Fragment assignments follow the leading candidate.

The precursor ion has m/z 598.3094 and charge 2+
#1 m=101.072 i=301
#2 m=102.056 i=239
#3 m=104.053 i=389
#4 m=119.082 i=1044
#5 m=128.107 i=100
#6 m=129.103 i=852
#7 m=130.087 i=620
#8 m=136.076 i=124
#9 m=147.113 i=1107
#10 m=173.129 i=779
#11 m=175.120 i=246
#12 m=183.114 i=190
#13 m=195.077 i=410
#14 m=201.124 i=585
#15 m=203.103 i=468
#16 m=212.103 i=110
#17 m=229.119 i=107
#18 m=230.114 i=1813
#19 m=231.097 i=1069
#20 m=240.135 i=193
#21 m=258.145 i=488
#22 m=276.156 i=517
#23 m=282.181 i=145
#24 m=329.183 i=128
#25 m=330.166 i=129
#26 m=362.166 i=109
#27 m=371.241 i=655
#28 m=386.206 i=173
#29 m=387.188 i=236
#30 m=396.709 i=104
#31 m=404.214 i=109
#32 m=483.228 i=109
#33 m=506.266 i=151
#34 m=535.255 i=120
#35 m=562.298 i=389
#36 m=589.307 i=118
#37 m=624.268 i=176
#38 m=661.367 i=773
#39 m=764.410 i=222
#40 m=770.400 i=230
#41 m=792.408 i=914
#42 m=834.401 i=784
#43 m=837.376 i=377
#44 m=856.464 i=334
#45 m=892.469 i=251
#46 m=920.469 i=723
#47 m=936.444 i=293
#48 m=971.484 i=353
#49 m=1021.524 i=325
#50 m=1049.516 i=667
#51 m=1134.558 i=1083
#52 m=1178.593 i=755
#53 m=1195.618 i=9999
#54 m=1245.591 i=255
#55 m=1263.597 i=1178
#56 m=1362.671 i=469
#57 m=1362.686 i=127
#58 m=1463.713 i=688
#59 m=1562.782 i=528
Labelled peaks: y(1) +K 147.113, y(2) +E 276.156, y(3) +Q 404.214, y(4) +M 535.255, b(4) 562.298, b(5) +V 661.367, b(6) +M 792.408, b(6)(2+) 396.709, b(7) +Q 920.469, b(8) +E 1049.516, y(1)-H2O 129.103, y(1)-NH3 130.087, y(2)-H2O 258.145, y(3)-H2O 386.206, y(3)-NH3 387.188, a(6) 764.410, a(7) 892.469, precursor-H2O(2+) 589.307, precursor 1195.618, Imm-Q 101.072, Imm-E 102.056, Imm-M 104.053, Imm-Y 136.076
Candidate sequences:
1. RLYEVMQEK: confident
Modified residues: none | Formula: C52H86N14O16S | Monoisotopic mass: 1194.6067 Da | Precursor mass error: -2.0 ppm | Cleavages seen: 5 of 8 | From protein: Uncharacterized ABC transporter ATP-binding protein YkpA (ykpA, O31716) | Residues: 91-99 | Neutral mass: 1194.604 Da | Stretches of unproven order: R1-E4

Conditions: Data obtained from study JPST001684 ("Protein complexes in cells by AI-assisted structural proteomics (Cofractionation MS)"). The specimen is from Bacillus subtilis subsp. subtilis str. 168. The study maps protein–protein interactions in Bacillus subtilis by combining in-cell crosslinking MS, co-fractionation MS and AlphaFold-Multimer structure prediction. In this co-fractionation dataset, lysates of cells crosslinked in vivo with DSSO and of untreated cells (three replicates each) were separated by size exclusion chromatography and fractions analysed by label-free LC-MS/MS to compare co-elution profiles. The digestion used trypsin. Acquired on Q Exactive.